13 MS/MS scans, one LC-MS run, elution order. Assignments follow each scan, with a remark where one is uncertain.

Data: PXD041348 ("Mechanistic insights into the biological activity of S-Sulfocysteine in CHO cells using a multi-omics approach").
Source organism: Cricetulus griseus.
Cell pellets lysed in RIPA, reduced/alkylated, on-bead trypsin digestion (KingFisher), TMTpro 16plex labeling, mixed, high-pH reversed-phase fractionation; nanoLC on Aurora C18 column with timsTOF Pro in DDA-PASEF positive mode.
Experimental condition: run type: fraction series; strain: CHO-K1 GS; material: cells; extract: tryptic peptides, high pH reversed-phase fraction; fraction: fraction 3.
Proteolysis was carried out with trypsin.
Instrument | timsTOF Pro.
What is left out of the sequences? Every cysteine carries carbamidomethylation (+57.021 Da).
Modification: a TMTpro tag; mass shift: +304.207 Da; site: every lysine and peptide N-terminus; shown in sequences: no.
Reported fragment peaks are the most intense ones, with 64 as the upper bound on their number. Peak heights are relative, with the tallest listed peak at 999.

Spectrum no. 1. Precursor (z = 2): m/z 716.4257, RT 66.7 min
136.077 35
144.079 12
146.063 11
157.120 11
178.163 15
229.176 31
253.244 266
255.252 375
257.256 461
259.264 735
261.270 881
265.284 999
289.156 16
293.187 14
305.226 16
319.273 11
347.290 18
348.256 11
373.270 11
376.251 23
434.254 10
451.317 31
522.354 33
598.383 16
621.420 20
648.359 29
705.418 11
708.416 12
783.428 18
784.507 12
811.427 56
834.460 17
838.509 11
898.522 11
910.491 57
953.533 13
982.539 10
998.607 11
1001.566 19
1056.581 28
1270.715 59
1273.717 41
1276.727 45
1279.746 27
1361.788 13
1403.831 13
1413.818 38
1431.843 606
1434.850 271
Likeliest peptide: AASNYVAK (0.90)
Modifications: only the fixed ones
Error: -0.7 ppm
Order taken from the database: A2-S3
Assigned peaks:
ion	m/z
p	1431.843
b6	910.491
b5	811.427
imm Y	136.077
y2	522.354
y1	451.317
b4	648.359
y7	1056.581
b1	376.251
y3	621.420
a5	783.428
y5	898.522
a1	348.256

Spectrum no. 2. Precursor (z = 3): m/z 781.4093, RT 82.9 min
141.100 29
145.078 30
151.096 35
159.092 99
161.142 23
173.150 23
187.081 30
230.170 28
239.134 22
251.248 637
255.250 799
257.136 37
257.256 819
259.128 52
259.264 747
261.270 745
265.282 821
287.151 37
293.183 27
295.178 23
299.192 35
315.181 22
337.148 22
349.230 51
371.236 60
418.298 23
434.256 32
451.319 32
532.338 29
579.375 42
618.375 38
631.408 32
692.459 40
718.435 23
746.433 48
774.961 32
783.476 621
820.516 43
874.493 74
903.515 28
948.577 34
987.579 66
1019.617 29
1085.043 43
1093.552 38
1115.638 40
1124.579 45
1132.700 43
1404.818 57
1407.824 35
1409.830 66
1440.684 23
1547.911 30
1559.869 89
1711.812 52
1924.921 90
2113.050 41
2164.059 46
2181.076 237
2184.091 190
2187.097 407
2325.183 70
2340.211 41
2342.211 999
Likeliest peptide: INVSGQWEGECNGKR (0.90)
Modifications: only the fixed ones
Error: -1.4 ppm
Order taken from the database: G5-Q6, W7-E8, G9-R15
Assigned peaks:
ion	m/z
p	2342.211
imm W	159.092
y14	1924.921
y12	1711.812
y7	1124.579
b3	631.408
b2	532.338
b6	903.515
b1	418.298
b4	718.435

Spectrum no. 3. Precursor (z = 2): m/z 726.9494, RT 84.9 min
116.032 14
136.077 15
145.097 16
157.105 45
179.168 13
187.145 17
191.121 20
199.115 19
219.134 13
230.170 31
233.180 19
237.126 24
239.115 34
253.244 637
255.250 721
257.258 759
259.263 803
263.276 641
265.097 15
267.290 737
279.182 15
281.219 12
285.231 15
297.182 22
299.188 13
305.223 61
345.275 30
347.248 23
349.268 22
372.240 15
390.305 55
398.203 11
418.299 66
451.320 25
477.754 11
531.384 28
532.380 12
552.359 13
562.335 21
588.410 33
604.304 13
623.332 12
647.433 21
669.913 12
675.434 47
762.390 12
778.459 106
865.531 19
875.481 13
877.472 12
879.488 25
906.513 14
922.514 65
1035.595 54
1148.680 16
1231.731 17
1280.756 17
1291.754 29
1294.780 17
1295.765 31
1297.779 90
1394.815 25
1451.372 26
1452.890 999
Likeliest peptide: IIGSPETK (0.90)
Modifications: only the fixed ones
Error: -0.2 ppm
Source protein: LIM domain only protein 7 isoform X2 (Lmo7, A0A9J7HDT4)
Location: 570-577
Species: Cricetulus griseus
Order taken from the database: P5-E6
Assigned peaks:
ion	m/z
p	1452.890
y4	778.459
b1	418.299
y6	922.514
a1	390.305
y7	1035.595
b4	675.434
b3	588.410
b2	531.384
y1	451.320
y2	552.359

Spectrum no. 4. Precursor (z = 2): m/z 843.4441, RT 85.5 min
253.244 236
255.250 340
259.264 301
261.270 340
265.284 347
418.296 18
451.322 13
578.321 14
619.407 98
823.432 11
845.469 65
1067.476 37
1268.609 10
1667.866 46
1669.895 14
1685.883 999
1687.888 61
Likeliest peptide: ICMNEDPAK (0.90)
Modifications: only the fixed ones
Error: -2.2 ppm
Source protein: Scaffold protein ILK (ilk, C0SSX9)
Location: 427-435
Species: Cricetulus griseus
Order taken from the database: M3-D6, P7-A8
Assigned peaks:
ion	m/z
p	1685.883
y3	619.407
y5-H2O	845.469
b6	1067.476
b1	418.296
b2	578.321
y1	451.322
y8	1268.609

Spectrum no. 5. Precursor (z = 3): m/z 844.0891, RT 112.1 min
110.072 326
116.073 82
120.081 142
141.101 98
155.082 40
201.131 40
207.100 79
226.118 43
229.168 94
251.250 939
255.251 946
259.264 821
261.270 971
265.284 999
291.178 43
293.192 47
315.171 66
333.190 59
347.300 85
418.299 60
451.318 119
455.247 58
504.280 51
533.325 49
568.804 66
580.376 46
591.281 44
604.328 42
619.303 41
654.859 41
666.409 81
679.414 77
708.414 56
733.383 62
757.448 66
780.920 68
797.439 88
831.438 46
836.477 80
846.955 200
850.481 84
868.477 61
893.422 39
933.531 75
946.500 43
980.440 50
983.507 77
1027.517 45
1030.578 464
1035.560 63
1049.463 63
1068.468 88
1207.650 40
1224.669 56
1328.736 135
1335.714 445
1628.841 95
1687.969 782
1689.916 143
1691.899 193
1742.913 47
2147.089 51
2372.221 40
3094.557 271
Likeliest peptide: EANNCSSPAGALADAMSQK (0.90)
Modifications: only the fixed ones
Error: +0.2 ppm
Source protein: Signal transducer and activator of transcription (LOC100755571, G3HLW8)
Location: 122-140
Species: Cricetulus griseus
Order taken from the database: E1-N4, S7-A13, S17-Q18
Assigned peaks:
ion	m/z
y1	451.318
y4	797.439
y5-H2O	850.481
y3	666.409
y6	983.507
b7-H2O	1049.463
b4	733.383
y5	868.477
b6	980.440
b5	893.422

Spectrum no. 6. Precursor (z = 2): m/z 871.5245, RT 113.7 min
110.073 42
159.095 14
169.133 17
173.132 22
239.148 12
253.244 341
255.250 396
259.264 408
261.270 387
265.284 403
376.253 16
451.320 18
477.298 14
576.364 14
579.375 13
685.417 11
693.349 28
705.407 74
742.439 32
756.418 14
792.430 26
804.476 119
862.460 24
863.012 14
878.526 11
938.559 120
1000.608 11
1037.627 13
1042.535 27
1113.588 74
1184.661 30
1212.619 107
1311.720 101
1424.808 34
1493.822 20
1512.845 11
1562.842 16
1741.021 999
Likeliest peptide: ATVEVPVGSFK (0.90)
Modifications: only the fixed ones
Error: +4.2 ppm
Order taken from the database: P6-V7, S9-F10
Assigned peaks:
ion	m/z
y6	938.559
b5	804.476
b4	705.407
y4	742.439
y1	451.320
b1	376.253
b3	576.364
p-NH3++	863.012
b2	477.298
y7	1037.627
y3	685.417

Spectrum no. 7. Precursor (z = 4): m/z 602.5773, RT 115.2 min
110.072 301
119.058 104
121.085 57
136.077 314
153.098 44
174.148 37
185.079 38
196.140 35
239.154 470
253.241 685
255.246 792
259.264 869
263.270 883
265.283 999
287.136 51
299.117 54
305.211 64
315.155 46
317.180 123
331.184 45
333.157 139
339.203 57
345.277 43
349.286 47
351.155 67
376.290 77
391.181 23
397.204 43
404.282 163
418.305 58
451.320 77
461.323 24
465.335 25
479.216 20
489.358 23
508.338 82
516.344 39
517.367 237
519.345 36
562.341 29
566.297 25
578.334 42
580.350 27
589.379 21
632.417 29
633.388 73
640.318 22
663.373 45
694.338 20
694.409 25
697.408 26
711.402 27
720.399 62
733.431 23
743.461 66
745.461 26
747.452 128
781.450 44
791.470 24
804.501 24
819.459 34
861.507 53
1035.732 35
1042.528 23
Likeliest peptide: VIPEFDTPGHTQSWGK (0.90)
Modifications: only the fixed ones
Error: -1.2 ppm
Order taken from the database: P3-E4, F5-Q12
Assigned peaks:
ion	m/z
imm H	110.072
b2	517.367
b1	404.282
y2	508.338
y1	451.320
a1	376.290
b4	743.461
cleaved tag	305.211
y3-NH3++	339.203
y4	781.450
y3	694.409

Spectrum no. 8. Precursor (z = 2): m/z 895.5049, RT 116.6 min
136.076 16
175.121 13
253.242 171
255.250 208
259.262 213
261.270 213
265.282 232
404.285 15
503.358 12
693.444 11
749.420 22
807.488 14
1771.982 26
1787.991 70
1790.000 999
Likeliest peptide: VVMDYANLEK (0.90)
Modifications: only the fixed ones
Error: +0.6 ppm
Order taken from the database: M3-D4, Y5-A6, L8-K10
Assigned peaks:
ion	m/z
p	1790.000
b4	749.420
imm Y	136.076
b1	404.285
y4	807.488
b2	503.358
y3	693.444

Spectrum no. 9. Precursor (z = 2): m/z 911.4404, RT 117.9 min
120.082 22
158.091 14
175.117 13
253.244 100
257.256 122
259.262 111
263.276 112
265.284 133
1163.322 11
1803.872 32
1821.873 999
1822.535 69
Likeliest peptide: NENEMFSTVFSGR (0.60); anything else (0.40)
Assigned peaks:
ion	m/z
p	1821.873
imm F	120.082
y1-NH3	158.091
y1	175.117

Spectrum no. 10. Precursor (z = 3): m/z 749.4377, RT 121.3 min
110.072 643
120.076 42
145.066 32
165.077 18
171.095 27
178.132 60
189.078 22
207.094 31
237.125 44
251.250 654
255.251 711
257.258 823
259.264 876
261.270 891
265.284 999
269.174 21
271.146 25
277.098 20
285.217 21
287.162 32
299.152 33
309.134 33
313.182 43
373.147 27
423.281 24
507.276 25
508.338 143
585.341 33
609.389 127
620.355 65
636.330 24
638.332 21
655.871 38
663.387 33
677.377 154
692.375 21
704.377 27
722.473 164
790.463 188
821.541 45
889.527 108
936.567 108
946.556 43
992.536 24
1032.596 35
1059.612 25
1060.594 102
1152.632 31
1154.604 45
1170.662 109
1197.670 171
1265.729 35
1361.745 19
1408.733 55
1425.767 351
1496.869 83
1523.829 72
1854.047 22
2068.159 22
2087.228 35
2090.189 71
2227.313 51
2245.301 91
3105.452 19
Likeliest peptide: SDIGLVGNHIDVLTGK (0.99)
Modifications: only the fixed ones
Error: -0.6 ppm
Order taken from the database: S1-D2, G15-K16
Assigned peaks:
ion	m/z
imm H	110.072
b11	1425.767
b5	790.463
b9	1197.670
y4	722.473
b4	677.377
y2	508.338
y3	609.389
b6	889.527
y6	936.567
b8	1060.594
b3	620.355
b11-NH3	1408.733
y5	821.541
b7	946.556
b10++	655.871
a8	1032.596
y8-NH3++	585.341
b11-H2O++	704.377
b2	507.276

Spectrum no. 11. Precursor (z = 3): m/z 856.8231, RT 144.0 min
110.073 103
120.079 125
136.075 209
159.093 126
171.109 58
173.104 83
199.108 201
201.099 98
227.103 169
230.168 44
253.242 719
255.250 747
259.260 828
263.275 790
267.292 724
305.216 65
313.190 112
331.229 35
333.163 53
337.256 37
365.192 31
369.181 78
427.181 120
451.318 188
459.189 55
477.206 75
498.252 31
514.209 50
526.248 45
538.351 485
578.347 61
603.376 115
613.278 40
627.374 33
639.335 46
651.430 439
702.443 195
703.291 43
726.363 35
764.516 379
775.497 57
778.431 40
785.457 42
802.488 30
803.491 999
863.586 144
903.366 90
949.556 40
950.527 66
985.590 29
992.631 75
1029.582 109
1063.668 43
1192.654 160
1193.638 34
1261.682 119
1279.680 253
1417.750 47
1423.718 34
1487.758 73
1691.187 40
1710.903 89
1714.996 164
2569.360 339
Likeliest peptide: ALNVTPEYSPEAEVLLSK (0.99)
Modifications: only the fixed ones
Error: +5.1 ppm
Order taken from the database: A1-N3, P6-E7, P10-E11
Assigned peaks:
ion	m/z
b5	803.491
y2	538.351
y3	651.430
y4	764.516
b9	1279.680
imm Y	136.075
b4	702.443
y1	451.318
b8	1192.654
y5	863.586
int PEAE	427.181
b3	603.376
b7	1029.582
y6	992.631
b11-H2O	1487.758
a5	775.497
int PEAEVL	639.335
int PEAEV	526.248
int PEYSPE	703.291
y7	1063.668

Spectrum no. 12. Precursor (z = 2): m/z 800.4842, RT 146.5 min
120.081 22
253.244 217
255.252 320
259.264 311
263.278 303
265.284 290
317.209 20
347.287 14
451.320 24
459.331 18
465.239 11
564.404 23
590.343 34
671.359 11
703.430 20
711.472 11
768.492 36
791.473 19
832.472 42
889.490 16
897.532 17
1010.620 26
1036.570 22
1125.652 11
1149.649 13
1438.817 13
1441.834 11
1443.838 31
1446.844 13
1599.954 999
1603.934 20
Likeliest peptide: GLDLEGFLK (0.90)
Modifications: only the fixed ones
Error: +0.6 ppm
Source protein: Aspartate aminotransferase (Got1, G3GZZ0)
Location: 168-176
Species: Cricetulus griseus
Order taken from the database: G1-L2
Assigned peaks:
ion	m/z
p	1599.954
b5	832.472
y4	768.492
b3	590.343
y6	1010.620
y1	451.320
y2	564.404
imm F	120.081
b7	1036.570
b4	703.430
p-H2O++	791.473
y5	897.532
b6	889.490
b8	1149.649
y3	711.472
y7	1125.652

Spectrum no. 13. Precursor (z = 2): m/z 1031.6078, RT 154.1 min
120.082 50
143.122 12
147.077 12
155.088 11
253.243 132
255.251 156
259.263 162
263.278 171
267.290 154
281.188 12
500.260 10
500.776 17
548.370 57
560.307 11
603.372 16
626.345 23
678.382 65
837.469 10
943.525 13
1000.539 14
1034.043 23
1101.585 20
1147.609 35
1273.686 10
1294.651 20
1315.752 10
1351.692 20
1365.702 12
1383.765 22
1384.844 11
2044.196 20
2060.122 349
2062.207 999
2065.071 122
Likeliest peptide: ELMPPDTLLSLPK (0.60); anything else (0.40)
Assigned peaks:
ion	m/z
p	2062.207
b3	678.382
y2	548.370
b10-H2O	1383.765
y10	1384.844